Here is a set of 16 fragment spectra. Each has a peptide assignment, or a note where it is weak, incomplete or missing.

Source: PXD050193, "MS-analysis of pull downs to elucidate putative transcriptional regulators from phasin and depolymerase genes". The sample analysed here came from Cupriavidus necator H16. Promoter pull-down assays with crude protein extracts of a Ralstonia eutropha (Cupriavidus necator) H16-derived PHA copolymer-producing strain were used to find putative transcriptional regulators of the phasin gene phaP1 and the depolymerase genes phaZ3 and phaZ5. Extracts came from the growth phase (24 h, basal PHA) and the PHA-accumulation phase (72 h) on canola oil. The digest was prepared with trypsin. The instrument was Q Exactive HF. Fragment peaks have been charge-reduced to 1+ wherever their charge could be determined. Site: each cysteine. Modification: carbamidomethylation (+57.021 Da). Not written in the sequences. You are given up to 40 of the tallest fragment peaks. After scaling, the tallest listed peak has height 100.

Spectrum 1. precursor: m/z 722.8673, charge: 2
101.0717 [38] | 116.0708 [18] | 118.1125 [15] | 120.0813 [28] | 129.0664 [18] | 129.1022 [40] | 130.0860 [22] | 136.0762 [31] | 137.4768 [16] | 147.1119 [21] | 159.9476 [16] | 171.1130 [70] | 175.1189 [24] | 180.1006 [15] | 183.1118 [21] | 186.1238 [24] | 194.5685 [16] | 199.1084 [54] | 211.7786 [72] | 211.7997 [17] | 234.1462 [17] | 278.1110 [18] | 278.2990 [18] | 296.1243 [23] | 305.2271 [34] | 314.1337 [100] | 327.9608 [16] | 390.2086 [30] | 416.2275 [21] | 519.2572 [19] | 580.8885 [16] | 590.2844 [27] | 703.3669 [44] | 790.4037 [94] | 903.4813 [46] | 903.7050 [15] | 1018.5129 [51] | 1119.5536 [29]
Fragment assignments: {"314.1337": "int DPT", "790.4037": "y8", "1018.5129": "y10", "903.4813": "y9", "703.3669": "y7", "390.2086": "y4", "1119.5536": "y11", "590.2844": "y6", "175.1189": "y1", "296.1243": "int DPT-H2O", "519.2572": "y5"}
Candidate peptides:
1) LDPTDLSLAEAGSR: very strong
Elemental formula: C60H101N17O24
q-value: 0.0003

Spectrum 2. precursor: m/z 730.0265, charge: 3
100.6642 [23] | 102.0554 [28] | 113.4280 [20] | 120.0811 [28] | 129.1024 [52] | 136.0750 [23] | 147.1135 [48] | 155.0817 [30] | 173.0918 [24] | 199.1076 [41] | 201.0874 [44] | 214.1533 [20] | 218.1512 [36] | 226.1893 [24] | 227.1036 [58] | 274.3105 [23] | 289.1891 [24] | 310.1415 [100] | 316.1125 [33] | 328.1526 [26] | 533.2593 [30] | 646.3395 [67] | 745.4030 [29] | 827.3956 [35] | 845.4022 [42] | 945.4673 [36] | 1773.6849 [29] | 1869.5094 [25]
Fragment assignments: {"310.1415": "int TPE-H2O", "646.3395": "y6", "129.1024": "y1-H2O", "147.1135": "y1", "845.4022": "b8", "218.1512": "y2", "827.3956": "b8-H2O", "533.2593": "y5", "745.4030": "y7", "102.0554": "E immonium", "120.0811": "F immonium", "328.1526": "int TPE", "289.1891": "y3"}
Candidate peptides:
1) LPGFEEATPETAEAVLDEAAK: strong
Elemental formula: C96H150N22O36
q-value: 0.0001

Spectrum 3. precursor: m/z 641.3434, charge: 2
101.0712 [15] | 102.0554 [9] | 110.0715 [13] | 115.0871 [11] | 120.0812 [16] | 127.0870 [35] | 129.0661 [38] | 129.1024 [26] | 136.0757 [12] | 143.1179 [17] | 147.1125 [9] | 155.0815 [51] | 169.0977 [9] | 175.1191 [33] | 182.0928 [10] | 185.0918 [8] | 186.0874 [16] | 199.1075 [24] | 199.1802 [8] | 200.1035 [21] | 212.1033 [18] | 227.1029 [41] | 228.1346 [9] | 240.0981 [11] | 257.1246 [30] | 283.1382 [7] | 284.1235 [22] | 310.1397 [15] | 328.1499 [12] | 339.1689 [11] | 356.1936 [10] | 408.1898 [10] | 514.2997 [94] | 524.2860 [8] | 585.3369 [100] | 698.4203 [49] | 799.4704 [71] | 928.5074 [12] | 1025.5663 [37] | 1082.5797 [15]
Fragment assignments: {"585.3369": "y5", "514.2997": "y4", "799.4704": "y7", "155.0815": "int GP", "698.4203": "y6", "227.1029": "int PE", "129.0661": "b2", "1025.5663": "y9", "127.0870": "int GP-CO", "175.1191": "y1", "257.1246": "b4", "199.1075": "int PE-CO", "284.1235": "int GPE", "200.1035": "b3", "186.0874": "int GAG", "101.0712": "a2", "1082.5797": "y10", "310.1397": "int PET-H2O", "928.5074": "y8", "328.1499": "int PET", "182.0928": "b3-H2O", "169.0977": "int AP", "102.0554": "E immonium", "283.1382": "int GAGP"}
Candidate peptides:
1) AGAGPETLAPLER: very strong
Elemental formula: C55H92N16O19
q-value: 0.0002

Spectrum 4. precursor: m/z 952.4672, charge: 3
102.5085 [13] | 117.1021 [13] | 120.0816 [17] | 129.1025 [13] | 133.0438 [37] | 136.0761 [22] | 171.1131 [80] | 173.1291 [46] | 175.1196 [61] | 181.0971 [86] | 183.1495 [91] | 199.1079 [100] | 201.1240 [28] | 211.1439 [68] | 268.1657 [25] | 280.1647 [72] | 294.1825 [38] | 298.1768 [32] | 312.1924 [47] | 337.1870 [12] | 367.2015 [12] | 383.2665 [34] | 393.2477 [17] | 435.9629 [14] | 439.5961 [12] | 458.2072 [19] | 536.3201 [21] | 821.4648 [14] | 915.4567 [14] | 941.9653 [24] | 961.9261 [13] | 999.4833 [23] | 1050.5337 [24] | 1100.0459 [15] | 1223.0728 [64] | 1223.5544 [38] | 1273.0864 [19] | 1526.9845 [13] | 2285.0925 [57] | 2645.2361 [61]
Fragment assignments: {"199.1079": "int PT", "183.1495": "a2", "181.0971": "int PT-H2O", "171.1131": "int PT-CO", "280.1647": "int PTV-H2O", "211.1439": "b2", "1223.0728": "y20++", "175.1196": "y1", "2645.2361": "y22", "2285.0925": "y19", "312.1924": "b3", "173.1291": "int TV-CO", "294.1825": "b3-H2O", "133.0438": "C(cam) immonium", "298.1768": "int PTV", "201.1240": "int TV", "941.9653": "y15++", "1050.5337": "y8", "999.4833": "y16++", "136.0761": "Y immonium", "536.3201": "y4", "458.2072": "int PTVC", "120.0816": "F immonium", "393.2477": "b4-H2O", "821.4648": "y6"}
Candidate peptides:
1) IPTVCSSLDQALEYLDNDREFLTR: strong
Elemental formula: C123H195N33O43S
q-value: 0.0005

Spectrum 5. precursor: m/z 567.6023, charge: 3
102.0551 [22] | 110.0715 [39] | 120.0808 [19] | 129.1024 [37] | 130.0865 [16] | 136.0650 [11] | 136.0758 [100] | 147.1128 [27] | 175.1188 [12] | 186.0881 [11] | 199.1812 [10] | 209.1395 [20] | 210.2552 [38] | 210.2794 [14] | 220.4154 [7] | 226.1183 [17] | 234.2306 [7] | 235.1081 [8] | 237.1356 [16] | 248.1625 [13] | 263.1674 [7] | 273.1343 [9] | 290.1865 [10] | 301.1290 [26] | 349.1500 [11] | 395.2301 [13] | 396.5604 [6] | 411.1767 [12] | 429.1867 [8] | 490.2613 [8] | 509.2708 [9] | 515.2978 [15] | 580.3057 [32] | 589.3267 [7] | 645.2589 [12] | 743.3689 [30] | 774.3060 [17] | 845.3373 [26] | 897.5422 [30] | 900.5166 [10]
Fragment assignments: {"136.0758": "Y immonium", "110.0715": "H immonium", "129.1024": "y1-H2O", "580.3057": "y5", "743.3689": "y6", "147.1128": "y1", "845.3373": "b7", "301.1290": "b2", "102.0551": "E immonium", "120.0808": "F immonium", "774.3060": "b6", "130.0865": "y1-NH3", "248.1625": "y2", "395.2301": "y3", "411.1767": "b3-H2O", "645.2589": "b5", "349.1500": "int YAN", "186.0881": "int AN", "273.1343": "a2", "509.2708": "y4", "235.1081": "int YA", "429.1867": "b3"}
Candidate peptides:
1) HYQTDEALYANFTK: very strong
Elemental formula: C77H109N19O25
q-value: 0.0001

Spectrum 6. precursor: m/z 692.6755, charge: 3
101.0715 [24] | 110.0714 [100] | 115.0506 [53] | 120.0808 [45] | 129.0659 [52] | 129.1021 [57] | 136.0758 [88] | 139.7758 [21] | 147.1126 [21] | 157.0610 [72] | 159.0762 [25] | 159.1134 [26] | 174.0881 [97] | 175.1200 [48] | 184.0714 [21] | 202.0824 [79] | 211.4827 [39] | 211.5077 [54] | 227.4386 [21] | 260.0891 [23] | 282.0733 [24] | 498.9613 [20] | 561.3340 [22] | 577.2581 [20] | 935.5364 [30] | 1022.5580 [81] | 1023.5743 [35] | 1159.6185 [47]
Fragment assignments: {"110.0714": "H immonium", "174.0881": "a2", "1022.5580": "y9", "202.0824": "b2", "129.0659": "int GA", "175.1200": "y1", "1159.6185": "y10", "120.0808": "F immonium", "935.5364": "y8", "159.0762": "int AS", "101.0715": "Q immonium", "260.0891": "int SDG", "561.3340": "y5", "184.0714": "b2-H2O"}
Candidate peptides:
1) NSDGASVSAQHSQFVLATTR: strong
Elemental formula: C86H138N28O32
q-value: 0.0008

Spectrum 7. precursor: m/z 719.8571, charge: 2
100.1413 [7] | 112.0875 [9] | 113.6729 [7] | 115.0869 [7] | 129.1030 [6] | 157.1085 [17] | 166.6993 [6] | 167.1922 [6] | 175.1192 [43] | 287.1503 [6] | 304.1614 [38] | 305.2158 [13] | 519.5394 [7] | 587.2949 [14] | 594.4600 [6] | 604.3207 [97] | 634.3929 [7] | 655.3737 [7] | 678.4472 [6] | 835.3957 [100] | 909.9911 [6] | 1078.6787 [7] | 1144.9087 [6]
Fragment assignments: {"835.3957": "y7", "604.3207": "b5", "175.1192": "y1", "304.1614": "y2", "157.1085": "y1-H2O", "587.2949": "b5-NH3", "112.0875": "R-NH3 immonium", "287.1503": "b2-NH3"}
Candidate peptides:
1) RFGKDPFTGEER: strong
Elemental formula: C63H95N19O20
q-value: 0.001

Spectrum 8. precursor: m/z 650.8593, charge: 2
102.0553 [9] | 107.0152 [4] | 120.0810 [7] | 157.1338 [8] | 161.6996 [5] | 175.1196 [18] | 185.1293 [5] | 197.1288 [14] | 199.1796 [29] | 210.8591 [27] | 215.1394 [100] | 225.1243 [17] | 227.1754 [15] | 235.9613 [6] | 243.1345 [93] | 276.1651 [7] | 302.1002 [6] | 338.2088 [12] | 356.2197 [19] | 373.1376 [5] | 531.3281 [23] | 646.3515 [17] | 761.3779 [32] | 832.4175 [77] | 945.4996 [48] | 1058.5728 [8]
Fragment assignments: {"215.1394": "a2", "243.1345": "b2", "832.4175": "y8", "945.4996": "y9", "761.3779": "y7", "199.1796": "int LL-CO", "531.3281": "y5", "356.2197": "b3", "175.1196": "y1", "225.1243": "b2-H2O", "646.3515": "y6", "227.1754": "int LL", "338.2088": "b3-H2O", "102.0553": "a1", "1058.5728": "y10", "157.1338": "int LA-CO", "276.1651": "y2", "302.1002": "int ADD", "185.1293": "int LA", "373.1376": "int ADDA"}
Candidate peptides:
1) ELLLADDAALTR: very strong
Elemental formula: C56H97N15O20
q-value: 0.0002

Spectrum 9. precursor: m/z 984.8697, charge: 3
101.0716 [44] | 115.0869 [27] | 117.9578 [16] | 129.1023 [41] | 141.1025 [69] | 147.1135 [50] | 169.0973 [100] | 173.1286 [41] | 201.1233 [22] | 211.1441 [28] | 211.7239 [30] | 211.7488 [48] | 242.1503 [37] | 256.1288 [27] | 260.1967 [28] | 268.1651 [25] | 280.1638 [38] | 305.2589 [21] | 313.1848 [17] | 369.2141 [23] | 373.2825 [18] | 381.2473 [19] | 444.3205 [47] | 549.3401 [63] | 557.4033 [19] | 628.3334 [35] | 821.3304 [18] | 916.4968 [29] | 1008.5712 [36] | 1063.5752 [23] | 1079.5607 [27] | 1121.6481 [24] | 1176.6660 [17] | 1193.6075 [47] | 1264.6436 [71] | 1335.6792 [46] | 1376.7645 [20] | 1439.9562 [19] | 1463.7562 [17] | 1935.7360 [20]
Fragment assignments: {"169.0973": "int PA", "1264.6436": "y11", "141.1025": "int PA-CO", "549.3401": "int PAPLGI", "147.1135": "y1", "444.3205": "y4", "1193.6075": "y10", "1335.6792": "y12", "101.0716": "Q immonium", "173.1286": "a2", "129.1023": "y1-H2O", "280.1638": "b3-H2O", "242.1503": "int IQ", "916.4968": "y8", "260.1967": "y2", "211.1441": "int PL", "256.1288": "int SPA", "1079.5607": "y9", "268.1651": "int PLG", "369.2141": "b4", "201.1233": "b2", "1376.7645": "b14", "381.2473": "int PLGI", "557.4033": "y5", "373.2825": "y3", "313.1848": "int IQA", "1463.7562": "y13"}
Candidate peptides:
1) LSPAPLGIKEEAGLIQAANYEDDIALLK: very strong
Elemental formula: C133H218N32O43
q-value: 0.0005

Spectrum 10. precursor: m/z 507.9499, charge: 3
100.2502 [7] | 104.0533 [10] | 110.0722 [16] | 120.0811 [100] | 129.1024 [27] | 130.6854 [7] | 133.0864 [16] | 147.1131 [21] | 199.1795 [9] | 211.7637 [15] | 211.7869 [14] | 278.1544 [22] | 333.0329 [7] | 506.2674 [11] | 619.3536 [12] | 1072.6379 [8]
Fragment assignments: {"120.0811": "b2-H2O++", "129.1024": "y1-H2O", "278.1544": "y2", "147.1131": "y1", "619.3536": "y5", "506.2674": "y4", "104.0533": "M immonium"}
Candidate peptides:
1) KQEGISFLLIDMK: strong
Elemental formula: C69H116N16O20S
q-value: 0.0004

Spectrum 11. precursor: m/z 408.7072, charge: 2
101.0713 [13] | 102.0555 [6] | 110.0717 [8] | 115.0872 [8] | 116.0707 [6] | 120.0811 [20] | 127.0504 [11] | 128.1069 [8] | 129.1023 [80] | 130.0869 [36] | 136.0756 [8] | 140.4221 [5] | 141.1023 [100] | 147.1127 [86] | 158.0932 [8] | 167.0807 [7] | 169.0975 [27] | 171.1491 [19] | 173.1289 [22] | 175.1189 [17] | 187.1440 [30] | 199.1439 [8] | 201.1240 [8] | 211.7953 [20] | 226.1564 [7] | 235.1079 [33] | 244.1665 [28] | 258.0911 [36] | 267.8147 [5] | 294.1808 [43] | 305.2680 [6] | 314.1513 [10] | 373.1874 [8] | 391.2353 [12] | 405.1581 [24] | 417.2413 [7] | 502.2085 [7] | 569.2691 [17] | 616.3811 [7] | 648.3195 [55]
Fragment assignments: {"141.1023": "a2", "147.1127": "y1", "129.1023": "y1-H2O", "648.3195": "y5", "130.0869": "y1-NH3", "258.0911": "int PC", "244.1665": "y2", "169.0975": "b2", "405.1581": "int PCF", "120.0811": "F immonium", "391.2353": "y3", "373.1874": "y6++", "226.1564": "y2-H2O"}
Candidate peptides:
1) APPCFPK: strong
Elemental formula: C38H57N9O9S
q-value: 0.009

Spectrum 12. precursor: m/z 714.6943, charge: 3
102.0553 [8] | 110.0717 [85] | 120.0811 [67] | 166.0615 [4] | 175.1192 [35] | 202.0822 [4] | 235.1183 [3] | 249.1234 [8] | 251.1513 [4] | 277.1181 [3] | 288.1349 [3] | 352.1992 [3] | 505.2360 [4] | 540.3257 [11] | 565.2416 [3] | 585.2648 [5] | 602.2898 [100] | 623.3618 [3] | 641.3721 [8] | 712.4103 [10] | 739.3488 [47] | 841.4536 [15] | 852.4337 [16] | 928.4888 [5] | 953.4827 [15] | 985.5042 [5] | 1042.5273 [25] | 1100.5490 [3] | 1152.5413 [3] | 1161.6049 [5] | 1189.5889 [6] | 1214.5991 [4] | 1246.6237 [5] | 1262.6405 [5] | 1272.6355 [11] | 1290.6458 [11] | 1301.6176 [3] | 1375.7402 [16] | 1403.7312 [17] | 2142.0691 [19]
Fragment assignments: {"602.2898": "y5", "110.0717": "H immonium", "120.0811": "b2-NH3++", "739.3488": "y6", "175.1192": "y1", "1042.5273": "b11", "2142.0691": "p", "1403.7312": "b14", "1375.7402": "a14", "852.4337": "y7", "953.4827": "y8", "841.4536": "b8", "1272.6355": "b13-H2O", "1290.6458": "b13", "540.3257": "b5", "712.4103": "b7", "641.3721": "b6", "249.1234": "int FT", "102.0553": "E immonium", "1189.5889": "b12", "585.2648": "y5-NH3", "985.5042": "b10", "1161.6049": "a12", "928.4888": "b9", "505.2360": "y4", "251.1513": "int IH", "202.0822": "int SGG", "1214.5991": "y11", "1301.6176": "y12", "235.1183": "int HP", "352.1992": "int TIH", "1100.5490": "y9", "623.3618": "b6-H2O"}
Candidate peptides:
1) RVQGVTAESGGFTIHPNTDR: very strong
Elemental formula: C90H144N30O31
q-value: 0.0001

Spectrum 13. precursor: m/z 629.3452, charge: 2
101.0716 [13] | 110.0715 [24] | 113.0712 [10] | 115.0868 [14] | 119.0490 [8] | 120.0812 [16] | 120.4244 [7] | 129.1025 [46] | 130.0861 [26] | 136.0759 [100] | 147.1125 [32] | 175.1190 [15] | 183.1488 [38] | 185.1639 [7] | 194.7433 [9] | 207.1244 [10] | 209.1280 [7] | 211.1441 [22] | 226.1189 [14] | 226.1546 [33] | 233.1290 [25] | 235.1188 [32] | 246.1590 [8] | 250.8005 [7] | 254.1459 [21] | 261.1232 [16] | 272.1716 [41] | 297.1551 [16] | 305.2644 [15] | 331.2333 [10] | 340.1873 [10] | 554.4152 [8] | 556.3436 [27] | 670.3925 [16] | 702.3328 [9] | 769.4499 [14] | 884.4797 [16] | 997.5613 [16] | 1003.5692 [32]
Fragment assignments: {"136.0759": "Y immonium", "129.1025": "y1-H2O", "147.1125": "y1", "556.3436": "y5", "130.0861": "y1-NH3", "233.1290": "a2", "884.4797": "y8", "261.1232": "b2", "997.5613": "y9", "297.1551": "int QAP", "101.0716": "Q immonium", "340.1873": "int PLE", "331.2333": "y3"}
Candidate peptides:
1) YPLEQAPQALK: very strong
Elemental formula: C58H92N14O17
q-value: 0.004

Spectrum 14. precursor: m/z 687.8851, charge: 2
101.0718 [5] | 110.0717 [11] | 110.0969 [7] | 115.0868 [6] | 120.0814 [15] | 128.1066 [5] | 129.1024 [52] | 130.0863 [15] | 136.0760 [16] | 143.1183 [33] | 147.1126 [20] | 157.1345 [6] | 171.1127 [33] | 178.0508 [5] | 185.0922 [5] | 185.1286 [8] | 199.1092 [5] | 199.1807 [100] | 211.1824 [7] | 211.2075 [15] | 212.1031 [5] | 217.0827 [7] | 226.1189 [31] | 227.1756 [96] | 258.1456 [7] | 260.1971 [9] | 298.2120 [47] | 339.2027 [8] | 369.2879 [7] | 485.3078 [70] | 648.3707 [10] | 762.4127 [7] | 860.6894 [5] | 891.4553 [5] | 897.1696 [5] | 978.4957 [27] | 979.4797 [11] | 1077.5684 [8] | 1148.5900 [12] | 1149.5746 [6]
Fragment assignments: {"199.1807": "a2", "227.1756": "b2", "485.3078": "y4", "129.1024": "y1-H2O", "298.2120": "b3", "143.1183": "int AV-CO", "171.1127": "int AV", "226.1189": "int PQ", "978.4957": "y8", "147.1126": "y1", "136.0760": "Y immonium", "130.0863": "y1-NH3", "1148.5900": "y10", "648.3707": "y5", "260.1971": "y2", "339.2027": "int PQL", "185.1286": "int LA", "762.4127": "y6", "258.1456": "int AVS", "217.0827": "int SE", "157.1345": "int LA-CO", "891.4553": "y7", "101.0718": "Q immonium"}
Candidate peptides:
1) LLAVSENYPQLK: very strong
Elemental formula: C63H103N15O19
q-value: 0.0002

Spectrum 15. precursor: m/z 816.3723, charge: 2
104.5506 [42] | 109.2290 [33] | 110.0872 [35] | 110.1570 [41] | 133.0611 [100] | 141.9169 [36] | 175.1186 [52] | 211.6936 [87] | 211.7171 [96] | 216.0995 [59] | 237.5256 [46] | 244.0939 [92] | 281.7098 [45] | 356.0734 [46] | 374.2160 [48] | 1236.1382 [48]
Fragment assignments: {"244.0939": "b2", "216.0995": "a2", "175.1186": "y1", "374.2160": "y3"}
Candidate peptides:
1) DQNTSGQGDQGAVAQR: weak

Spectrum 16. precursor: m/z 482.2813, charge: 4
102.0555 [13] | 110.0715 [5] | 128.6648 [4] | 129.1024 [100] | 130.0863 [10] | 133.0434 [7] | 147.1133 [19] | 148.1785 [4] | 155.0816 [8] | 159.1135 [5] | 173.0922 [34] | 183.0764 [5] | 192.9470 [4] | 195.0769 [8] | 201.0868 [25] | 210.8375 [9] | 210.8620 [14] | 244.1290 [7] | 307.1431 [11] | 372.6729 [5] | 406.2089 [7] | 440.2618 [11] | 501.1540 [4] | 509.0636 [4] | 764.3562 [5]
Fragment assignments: no assignments
Candidate peptides: not identified